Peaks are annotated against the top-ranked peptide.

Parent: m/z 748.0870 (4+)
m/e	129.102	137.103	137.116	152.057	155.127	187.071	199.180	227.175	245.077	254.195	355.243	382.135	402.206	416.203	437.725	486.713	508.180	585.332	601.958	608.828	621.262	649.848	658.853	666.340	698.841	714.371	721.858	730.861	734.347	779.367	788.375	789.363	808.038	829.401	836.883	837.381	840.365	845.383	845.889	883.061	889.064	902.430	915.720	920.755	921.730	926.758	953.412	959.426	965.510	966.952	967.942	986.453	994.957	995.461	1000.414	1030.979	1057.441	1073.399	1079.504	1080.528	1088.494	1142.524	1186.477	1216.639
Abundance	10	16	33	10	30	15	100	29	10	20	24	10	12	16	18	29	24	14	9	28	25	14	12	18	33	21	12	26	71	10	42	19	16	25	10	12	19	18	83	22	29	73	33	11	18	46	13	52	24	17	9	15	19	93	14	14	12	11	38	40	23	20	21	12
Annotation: 155.127 = y1 +K(+8.01); 254.195 = y2 +V; 355.243 = y3 +T; 585.332 = y5 +TE; 714.371 = y6 +E; 829.401 = y7 +D; 965.510 = y8 +K(+8.01); 1080.528 = y9 +D; 1216.639 = y10 +K(+8.01); 608.828 = y10²⁺; 666.340 = y11²⁺ +D; 730.861 = y12²⁺ +E; 788.375 = y13²⁺ +D; 845.889 = y14²⁺ +D; 902.430 = y15²⁺ +I; 601.958 = y15³⁺; 966.952 = y16²⁺ +E; 995.461 = y17²⁺ +G; 1030.979 = y18²⁺ +A; 1079.504 = y19²⁺ +P; 840.365 = y22³⁺ +HGS(+79.97); 921.730 = y24³⁺ +ED; 959.426 = y25³⁺ +L; 227.175 = b2 +IL; 1000.414 = b9; 1057.441 = b10 +G; 1186.477 = b11 +E; 137.116 = y1-H2O; 721.858 = y12-H2O²⁺; 779.367 = y13-H2O²⁺; 836.883 = y14-H2O²⁺; 837.381 = y14-NH3²⁺; 986.453 = y17-H2O²⁺; 1142.524 = y21-H3PO4²⁺; 734.347 = b7-H3PO4; 416.203 = b8-H3PO4²⁺; 1088.494 = b11-H3PO4; 199.180 = a2; 187.071 = int(GE); 245.077 = int(ED); 382.135 = int(EDH)
Peptide candidates: {"ILEDHGS(+79.97)PAGEIDDEDK(+8.01)DK(+8.01)DETETVK(+8.01)": 0.99}
Modifications: phosphorylation on S7, a heavy SILAC label on K17, a heavy SILAC label on K19 and a heavy SILAC label on K26
Formula: C101[13C]18H190N25[15N]6O55P
Monoisotopic mass: 2988.3187 Da
Mass error: +0.1 ppm
Share of listed intensity explained: 72%
Cleavages seen: 21 of 25
Taxon: Homo sapiens
Precursor neutral mass: 2988.319 Da
Stretches of unproven order: E3-D4, H5-S7, T22-E23

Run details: Organism(s): Homo sapiens. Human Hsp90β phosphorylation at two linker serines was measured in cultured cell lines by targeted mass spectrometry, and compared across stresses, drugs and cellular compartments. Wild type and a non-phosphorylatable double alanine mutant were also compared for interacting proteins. Recorded on Orbitrap Fusion.